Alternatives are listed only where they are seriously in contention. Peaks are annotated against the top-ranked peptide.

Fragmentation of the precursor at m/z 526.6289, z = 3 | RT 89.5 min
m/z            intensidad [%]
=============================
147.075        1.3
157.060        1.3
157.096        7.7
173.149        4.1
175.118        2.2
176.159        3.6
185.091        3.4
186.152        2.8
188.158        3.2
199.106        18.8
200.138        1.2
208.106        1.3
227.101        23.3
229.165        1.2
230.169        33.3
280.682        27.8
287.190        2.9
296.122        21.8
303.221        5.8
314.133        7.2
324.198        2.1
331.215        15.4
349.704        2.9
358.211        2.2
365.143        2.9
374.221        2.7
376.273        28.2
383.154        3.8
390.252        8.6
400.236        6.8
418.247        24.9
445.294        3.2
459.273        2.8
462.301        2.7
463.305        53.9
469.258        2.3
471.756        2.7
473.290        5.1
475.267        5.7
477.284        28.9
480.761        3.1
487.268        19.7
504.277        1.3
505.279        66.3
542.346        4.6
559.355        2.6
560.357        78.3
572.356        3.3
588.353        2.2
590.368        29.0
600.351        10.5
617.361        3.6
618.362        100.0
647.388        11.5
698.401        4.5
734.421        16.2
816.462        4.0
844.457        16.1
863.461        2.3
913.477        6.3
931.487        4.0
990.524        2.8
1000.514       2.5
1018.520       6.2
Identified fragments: 376.273 y1 +K[TMT6plex]; 463.305 y2 +S; 560.357 y3 +P; 280.682 y3^2; 647.388 y4 +S; 324.198 y4^2; 734.421 y5 +S; 863.461 y6 +E; 480.761 y7^2 +P; 331.215 b1 +[TMT6plex]-T; 418.247 b2 +S; 505.279 b3 +S; 618.362 b4 +L; 844.457 b6 +PE; 931.487 b7 +S; 1018.520 b8 +S; 445.294 y2-18; 542.346 y3-18; 471.756 y7-18^2; 400.236 b2-18; 487.268 b3-18; 600.351 b4-18; 913.477 b7-18; 1000.514 b8-18; 303.221 a1; 390.252 a2; 477.284 a3; 590.368 a4; 816.462 a6; 990.524 a8; 157.096 int(SP-28); 185.091 int(SP); 199.106 int(PE-28); 227.101 int(PE); 296.122 int(PES-18); 314.133 int(PES); 230.169 intact tag
Peptide call: [TMT6plex]-TSSLPESSPSK[TMT6plex] (confident)
PTMs: a TMT 6/10/11-plex tag on the N-terminus and a TMT 6/10/11-plex tag on K11 | Molecular formula: C62[13C]8H118N14[15N]2O24 | Calculated monoisotopic mass: 1576.8714 Da | Error: -4.1 ppm | Backbone bonds with an ion: 10 of 10 | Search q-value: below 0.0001 | Neutral mass: 1576.865 Da | Order not shown by the fragments: none

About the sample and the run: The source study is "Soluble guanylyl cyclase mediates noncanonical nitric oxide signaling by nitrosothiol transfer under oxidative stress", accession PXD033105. The study covers Mus musculus and Rattus norvegicus. Peptides were produced with trypsin as the protease. Instrument = Q Exactive HF.